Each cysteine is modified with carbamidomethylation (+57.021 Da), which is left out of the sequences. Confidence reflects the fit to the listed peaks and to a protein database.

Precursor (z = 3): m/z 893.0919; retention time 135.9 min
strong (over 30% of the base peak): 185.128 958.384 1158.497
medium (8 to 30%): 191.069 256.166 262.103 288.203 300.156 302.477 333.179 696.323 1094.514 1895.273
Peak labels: 333.179 = y3; 696.323 = y6; 958.384 = y8; 1158.497 = y10; 185.128 = b2; 256.166 = b3
What it could be:
#1 ALAEFLFDDEAALISLDM[+15.9949]SEFGEK (prob. 90%)
Calculated monoisotopic mass: 2676.2517 Da; Error: +0.8 ppm; Bond coverage: 6 of 23; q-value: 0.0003; Measured neutral mass: 2676.254 Da; Residues whose order the peaks leave open: A1-L2, E4-I14, S15-L16, D17-M18, S19-F21, G22-K24

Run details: Taxonomy: Microbacterium sp. Proteins were separated by SDS-PAGE, gel bands were excised and digested with trypsin, and peptides were analysed by nanoLC-MS/MS with a 180-min gradient on a Q Exactive HF. The sample: strain: HG3. Digestion of the proteins employed trypsin. Acquired on Q Exactive HF.